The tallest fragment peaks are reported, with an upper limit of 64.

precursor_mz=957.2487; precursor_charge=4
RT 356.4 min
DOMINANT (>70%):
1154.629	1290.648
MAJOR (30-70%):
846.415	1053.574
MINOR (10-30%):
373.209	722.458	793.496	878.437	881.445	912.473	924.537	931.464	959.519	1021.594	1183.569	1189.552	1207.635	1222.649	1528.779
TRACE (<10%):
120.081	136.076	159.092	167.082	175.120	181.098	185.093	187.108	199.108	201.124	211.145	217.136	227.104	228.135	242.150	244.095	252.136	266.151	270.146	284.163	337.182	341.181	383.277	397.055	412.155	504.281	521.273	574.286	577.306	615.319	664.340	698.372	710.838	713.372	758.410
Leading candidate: RLLPLEAMETPEFLQLQNEISSSLSTGQPTAAPSVA [uncertain, 60%]
Measured neutral mass: 3824.966 Da
Peak labels: 120.081 (F immonium), 252.136 (internal-PTA-H2O), 266.151 (internal-PSV-H2O), 270.146 (internal-PTA), 284.163 (internal-PSV), 341.181 (internal-PTAA), 373.209 (y4), 383.277 (b3), 615.319 (internal-PEFLQ), 722.458 (b6), 793.496 (b7), 881.445 (y10-NH3), 924.537 (b8), 1053.574 (b9), 1154.629 (b10)

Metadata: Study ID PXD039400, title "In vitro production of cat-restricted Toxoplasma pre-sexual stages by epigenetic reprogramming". The study covers Homo sapiens and Toxoplasma gondii RH. Sample conditions: strain: RH AP2XII-1 mAID / AP2XI-2 mAID; material: infected human foreskin fibroblast cells; genotype: AP2XII-1 and AP2XI-2 conditional double knockdown (auxin-inducible degron); treatment: indole-3-acetic acid (AP2 depletion); time: 48 h; medium: DMEM with 10% fetal bovine serum. Protease used: trypsin. Mass spectrometer used: Q Exactive HF.